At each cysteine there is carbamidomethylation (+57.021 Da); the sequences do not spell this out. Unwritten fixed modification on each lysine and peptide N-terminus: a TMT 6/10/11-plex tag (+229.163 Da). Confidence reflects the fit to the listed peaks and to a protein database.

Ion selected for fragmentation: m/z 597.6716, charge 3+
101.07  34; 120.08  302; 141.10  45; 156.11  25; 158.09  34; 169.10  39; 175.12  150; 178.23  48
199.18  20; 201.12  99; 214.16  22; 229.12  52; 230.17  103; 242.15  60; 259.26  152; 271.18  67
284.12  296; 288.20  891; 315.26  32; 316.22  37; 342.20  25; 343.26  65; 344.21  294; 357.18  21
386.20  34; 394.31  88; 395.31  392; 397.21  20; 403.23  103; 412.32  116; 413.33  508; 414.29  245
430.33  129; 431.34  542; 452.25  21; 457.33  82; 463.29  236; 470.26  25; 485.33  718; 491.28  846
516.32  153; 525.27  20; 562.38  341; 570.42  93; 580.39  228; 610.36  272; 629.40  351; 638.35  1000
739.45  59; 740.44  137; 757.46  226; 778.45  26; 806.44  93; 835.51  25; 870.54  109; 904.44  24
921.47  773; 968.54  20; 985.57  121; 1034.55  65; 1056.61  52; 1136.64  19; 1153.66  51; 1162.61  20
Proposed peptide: NFFPADLQLIDLR (99%)
Modifications: only the fixed ones; Elemental formula: C81[13C]4H132N19[15N]O22; Calculated monoisotopic mass: 1789.9930 Da; Bond coverage: 12 of 12; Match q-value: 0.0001; Protein match: Putative sporulation hydrolase CotR (cotR, O06996); Position in protein: 99-111; Species: Bacillus subtilis; Measured neutral mass: 1789.993 Da
Peak labels: 175.12 -> y1 | 288.20 -> y2 | 403.23 -> y3 | 516.32 -> y4 | 629.40 -> y5 | 757.46 -> y6 | 870.54 -> y7 | 985.57 -> y8 | 1056.61 -> y9 | 1153.66 -> y10 | 344.21 -> b1 | 491.28 -> b2 | 638.35 -> b3 | 806.44 -> b5 | 921.47 -> b6 | 1034.55 -> b7 | 1162.61 -> b8 | 158.09 -> y1-NH3 | 271.18 -> y2-NH3 | 386.20 -> y3-NH3 | 739.45 -> y6-H2O | 740.44 -> y6-NH3 | 968.54 -> y8-NH3 | 1136.64 -> y10-NH3 | 904.44 -> b6-NH3 | 316.22 -> a1 | 463.29 -> a2 | 610.36 -> a3 | 778.45 -> a5 | 141.10 -> internal PA-CO | 169.10 -> internal PA | 201.12 -> internal DL-CO | 214.16 -> internal LQ-CO | 229.12 -> internal DL | 242.15 -> internal LQ | 284.12 -> internal PAD | 342.20 -> internal LID | 357.18 -> internal DLQ | 397.21 -> internal PADL | 470.26 -> internal DLQL | 525.27 -> internal PADLQ | 101.07 -> imm. Q | 120.08 -> imm. F | 230.17 -> intact tag

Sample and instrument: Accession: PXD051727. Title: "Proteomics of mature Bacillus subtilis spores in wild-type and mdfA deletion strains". The material is from Bacillus subtilis PY79. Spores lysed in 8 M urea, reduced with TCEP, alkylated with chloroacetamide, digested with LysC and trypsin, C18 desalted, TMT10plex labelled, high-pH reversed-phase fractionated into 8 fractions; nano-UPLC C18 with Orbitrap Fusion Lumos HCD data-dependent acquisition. Sample details: strain: PY79; material: mature spores; extract: high pH reversed-phase peptide fraction; fraction: 6. Digestion protease: trypsin.